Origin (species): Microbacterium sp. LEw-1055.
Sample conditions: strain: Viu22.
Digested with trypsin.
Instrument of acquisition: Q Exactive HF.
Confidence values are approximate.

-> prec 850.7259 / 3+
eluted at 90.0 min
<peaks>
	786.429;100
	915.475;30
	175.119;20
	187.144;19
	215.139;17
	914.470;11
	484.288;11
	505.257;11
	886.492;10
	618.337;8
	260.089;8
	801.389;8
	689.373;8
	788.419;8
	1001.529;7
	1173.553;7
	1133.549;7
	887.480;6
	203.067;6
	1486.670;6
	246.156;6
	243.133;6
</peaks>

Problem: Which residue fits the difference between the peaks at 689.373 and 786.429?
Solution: The spacing comes out at 97.056. That corresponds to proline (P), residue mass 97.053.

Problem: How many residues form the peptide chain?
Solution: Peptide length = 23 residues.

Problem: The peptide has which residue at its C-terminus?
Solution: R (arginine).

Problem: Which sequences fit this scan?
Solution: VRLDMEGLSGDEDSMEPALQMAR
How sure: 99%
Alternative assignments: none found

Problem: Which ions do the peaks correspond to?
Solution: y1 +R = 175.119, y2 +A = 246.156, y4 +QM = 505.257, y5 +L = 618.337, y6 +A = 689.373, y7 +P = 786.429, y8 +E = 915.475, y10 +SM = 1133.549, b4 = 484.288, b7 +MEG = 801.389, b8 +L = 914.470, b11 +SGD = 1173.553, b14-H2O = 1486.670, internal DS = 203.067, internal SGD = 260.089

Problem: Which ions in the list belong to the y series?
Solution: y1, y2, y4, y5, y6, y7, y8 and y10.

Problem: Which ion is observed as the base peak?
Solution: The peak at m/z 786.429 is y7: the last 7 residues (PALQMAR), charge 1+.

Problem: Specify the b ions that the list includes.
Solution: b4, b7, b8 and b11.